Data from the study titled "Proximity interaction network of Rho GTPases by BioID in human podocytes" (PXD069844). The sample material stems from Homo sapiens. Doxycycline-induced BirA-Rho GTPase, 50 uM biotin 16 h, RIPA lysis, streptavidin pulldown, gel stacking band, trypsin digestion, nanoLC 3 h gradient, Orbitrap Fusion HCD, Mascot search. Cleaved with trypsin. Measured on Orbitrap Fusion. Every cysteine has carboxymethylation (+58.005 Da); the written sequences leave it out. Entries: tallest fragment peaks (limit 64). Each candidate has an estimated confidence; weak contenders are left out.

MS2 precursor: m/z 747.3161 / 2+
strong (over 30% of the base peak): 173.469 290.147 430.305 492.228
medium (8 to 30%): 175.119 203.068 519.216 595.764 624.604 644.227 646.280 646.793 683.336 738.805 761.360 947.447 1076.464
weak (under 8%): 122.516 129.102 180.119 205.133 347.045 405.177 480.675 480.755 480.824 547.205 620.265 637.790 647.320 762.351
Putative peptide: SDTNEWNKNDDR
Reliability: 0.99
Also possible: nothing close
Elemental formula: C59H88N20O26; Calculated mass: 1492.6179 Da; Precursor error: -0.1 ppm; Explained intensity: 37%; Bonds covered: 10 of 11; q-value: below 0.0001; Taxon: Homo sapiens; Order not fixed by the main ion series: S1-D2
Peaks accounted for: 175.12 = y1, 290.15 = y2, 405.18 = y3, 519.22 = y4, 647.32 = y5, 761.36 = y6, 947.45 = y7, 1076.46 = y8, 595.76 = y9^2, 646.28 = y10^2, 203.07 = b2, 547.21 = b5, 738.81 = precursor-NH3^2